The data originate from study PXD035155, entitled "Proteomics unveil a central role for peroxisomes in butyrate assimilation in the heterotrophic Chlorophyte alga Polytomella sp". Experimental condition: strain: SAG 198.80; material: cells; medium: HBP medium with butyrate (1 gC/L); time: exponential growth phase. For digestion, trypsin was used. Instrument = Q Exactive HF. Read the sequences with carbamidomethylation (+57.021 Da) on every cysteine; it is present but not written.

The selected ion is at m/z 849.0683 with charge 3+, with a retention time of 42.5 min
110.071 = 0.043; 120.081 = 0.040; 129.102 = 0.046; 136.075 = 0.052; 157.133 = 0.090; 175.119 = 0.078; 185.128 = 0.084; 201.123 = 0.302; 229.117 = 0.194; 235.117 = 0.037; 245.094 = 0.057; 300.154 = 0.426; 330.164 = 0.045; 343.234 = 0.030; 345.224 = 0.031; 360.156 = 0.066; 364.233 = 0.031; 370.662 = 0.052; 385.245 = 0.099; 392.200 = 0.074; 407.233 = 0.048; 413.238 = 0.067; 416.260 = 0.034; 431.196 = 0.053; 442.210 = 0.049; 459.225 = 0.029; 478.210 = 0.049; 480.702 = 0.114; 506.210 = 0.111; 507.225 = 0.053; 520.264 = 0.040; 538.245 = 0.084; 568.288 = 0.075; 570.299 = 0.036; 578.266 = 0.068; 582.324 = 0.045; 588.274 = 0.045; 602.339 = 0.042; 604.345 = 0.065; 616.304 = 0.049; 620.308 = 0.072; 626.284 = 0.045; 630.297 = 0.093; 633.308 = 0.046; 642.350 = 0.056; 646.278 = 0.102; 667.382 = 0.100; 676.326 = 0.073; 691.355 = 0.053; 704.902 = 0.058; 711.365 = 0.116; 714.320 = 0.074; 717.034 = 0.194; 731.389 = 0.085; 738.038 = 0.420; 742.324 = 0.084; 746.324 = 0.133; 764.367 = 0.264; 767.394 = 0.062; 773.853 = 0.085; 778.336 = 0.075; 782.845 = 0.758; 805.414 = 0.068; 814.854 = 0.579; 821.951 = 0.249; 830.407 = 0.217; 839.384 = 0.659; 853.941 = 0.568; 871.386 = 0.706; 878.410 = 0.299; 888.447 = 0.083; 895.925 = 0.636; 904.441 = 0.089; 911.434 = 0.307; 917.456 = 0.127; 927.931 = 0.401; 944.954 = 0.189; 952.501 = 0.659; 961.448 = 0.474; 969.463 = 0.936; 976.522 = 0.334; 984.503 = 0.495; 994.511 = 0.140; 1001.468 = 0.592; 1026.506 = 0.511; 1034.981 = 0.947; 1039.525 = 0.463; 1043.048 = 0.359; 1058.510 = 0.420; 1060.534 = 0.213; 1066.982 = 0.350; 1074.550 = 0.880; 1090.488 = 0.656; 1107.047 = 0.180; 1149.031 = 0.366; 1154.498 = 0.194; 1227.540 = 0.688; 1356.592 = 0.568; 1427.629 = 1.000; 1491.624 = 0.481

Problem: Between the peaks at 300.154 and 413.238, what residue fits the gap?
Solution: Gap 113.084: leucine or isoleucine (L/I), residue mass 113.084.

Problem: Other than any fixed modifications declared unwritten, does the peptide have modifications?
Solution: Yes. To be listed: oxidation on M14.

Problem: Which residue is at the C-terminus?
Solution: Arginine [R].

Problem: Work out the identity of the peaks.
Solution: 175.12 -> y1 +R | 345.22 -> y3 +AV | 416.26 -> y4 +A | 604.35 -> y6 +ST | 764.37 -> y7 +C | 878.41 -> y8 +N | 1154.50 -> y10 +EM[Oxidation] | 646.28 -> y11²⁺ +H | 1491.62 -> y13 +AE | 746.32 -> y13²⁺ | 814.85 -> y14²⁺ +H | 871.39 -> y15²⁺ +L | 927.93 -> y16²⁺ +I | 1001.47 -> y17²⁺ +F | 1066.98 -> y18²⁺ +M | 185.13 -> b2 +AL | 300.15 -> b3 +D | 413.24 -> b4 +I | 691.36 -> b6 +MF | 431.20 -> y8-NH3²⁺ | 961.45 -> y9-CH4SO | 1090.49 -> y10-CH4SO | 1356.59 -> y12-CH4SO | 1427.63 -> y13-CH4SO | 714.32 -> y13-CH4SO²⁺ | 782.85 -> y14-CH4SO²⁺ | 839.38 -> y15-CH4SO²⁺ | 895.93 -> y16-CH4SO²⁺ | 969.46 -> y17-CH4SO²⁺ | 1034.98 -> y18-CH4SO²⁺ | 157.13 -> a2 | 385.25 -> a4 | 360.16 -> DIM internal | 364.23 -> ILH internal | 392.20 -> IMF internal | 507.23 -> DIMF internal | 110.07 -> H immonium | 120.08 -> F immonium

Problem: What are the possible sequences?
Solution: ALDIMFILHAEHEM[Oxidation]NCSTAAVR
P(correct): 99%

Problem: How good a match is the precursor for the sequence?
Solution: The error is -3.6 ppm relative to the theoretical m/z of 849.0714.

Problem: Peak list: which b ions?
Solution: b2, b3, b4 and b6.